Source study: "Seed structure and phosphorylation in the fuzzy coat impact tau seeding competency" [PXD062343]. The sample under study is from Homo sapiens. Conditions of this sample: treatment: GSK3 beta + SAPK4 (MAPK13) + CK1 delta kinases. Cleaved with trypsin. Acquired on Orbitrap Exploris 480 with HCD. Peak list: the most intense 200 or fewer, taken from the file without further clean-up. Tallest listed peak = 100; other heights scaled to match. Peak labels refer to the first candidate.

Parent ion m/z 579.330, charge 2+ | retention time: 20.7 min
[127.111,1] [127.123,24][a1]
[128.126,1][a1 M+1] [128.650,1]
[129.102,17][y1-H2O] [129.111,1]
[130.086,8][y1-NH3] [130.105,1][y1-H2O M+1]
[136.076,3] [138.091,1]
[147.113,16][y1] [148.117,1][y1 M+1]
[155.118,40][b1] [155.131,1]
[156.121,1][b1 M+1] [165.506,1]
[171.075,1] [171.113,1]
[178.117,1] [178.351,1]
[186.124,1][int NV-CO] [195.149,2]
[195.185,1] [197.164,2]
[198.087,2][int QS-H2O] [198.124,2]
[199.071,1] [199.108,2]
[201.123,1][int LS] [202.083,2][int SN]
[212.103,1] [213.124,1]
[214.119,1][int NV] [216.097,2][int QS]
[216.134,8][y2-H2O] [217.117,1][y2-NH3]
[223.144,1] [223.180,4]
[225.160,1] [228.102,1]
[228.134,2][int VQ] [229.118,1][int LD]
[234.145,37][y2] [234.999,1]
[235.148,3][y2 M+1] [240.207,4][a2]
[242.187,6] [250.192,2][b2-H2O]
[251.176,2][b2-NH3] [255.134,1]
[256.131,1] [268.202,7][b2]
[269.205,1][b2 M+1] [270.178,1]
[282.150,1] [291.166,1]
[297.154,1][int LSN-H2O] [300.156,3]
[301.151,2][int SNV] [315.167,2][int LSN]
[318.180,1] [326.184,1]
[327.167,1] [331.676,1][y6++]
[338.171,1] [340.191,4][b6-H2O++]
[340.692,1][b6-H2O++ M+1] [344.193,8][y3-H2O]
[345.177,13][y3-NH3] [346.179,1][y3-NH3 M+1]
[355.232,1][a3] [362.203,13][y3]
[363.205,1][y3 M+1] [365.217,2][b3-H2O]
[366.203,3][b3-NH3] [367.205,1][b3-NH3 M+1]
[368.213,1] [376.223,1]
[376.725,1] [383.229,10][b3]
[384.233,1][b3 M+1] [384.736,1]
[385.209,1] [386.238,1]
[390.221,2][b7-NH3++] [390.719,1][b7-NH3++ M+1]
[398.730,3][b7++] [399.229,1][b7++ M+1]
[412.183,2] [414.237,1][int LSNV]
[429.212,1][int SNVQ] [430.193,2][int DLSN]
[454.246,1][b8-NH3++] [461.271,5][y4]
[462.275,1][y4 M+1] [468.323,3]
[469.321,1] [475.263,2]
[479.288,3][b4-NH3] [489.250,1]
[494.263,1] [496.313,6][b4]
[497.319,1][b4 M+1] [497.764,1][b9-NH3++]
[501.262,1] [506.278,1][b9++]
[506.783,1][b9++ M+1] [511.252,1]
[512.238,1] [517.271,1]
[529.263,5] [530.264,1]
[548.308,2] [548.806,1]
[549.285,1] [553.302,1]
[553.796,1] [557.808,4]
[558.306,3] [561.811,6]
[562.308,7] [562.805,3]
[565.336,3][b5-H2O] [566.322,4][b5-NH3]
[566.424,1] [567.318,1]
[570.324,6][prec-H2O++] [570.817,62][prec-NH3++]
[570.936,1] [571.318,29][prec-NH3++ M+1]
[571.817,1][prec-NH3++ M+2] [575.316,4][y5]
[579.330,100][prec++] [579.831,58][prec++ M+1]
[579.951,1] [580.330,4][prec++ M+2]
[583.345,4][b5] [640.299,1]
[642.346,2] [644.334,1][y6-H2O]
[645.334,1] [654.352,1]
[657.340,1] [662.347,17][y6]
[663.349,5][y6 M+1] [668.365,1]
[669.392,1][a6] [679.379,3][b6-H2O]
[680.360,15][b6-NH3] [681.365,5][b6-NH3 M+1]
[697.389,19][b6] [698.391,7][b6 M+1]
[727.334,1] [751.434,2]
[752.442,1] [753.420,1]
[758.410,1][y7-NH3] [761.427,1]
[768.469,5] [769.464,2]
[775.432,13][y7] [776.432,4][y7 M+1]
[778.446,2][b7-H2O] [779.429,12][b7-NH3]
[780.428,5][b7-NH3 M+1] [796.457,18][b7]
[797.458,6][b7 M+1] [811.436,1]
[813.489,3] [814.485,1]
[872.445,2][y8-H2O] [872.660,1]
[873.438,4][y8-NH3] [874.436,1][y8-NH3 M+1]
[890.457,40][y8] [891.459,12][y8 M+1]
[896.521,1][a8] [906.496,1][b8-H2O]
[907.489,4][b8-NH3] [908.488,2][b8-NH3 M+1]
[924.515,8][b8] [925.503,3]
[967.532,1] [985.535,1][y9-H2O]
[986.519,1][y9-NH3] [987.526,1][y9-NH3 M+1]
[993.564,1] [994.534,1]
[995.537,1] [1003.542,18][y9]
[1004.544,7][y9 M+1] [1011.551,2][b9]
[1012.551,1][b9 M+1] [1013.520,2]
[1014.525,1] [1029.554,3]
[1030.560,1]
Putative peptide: (+26.02)-KLDLSNVQSK
Estimated confidence: good, 90%
Mods: an acetaldehyde adduct on the N-terminus
Calculated mass: 1156.6452 Da
Share of listed intensity explained: 85%
Bonds covered: 9 of 9
Protein match: Microtubule-associated protein tau (MAPT, P10636)
Species: Homo sapiens
Residues whose order the peaks leave open: none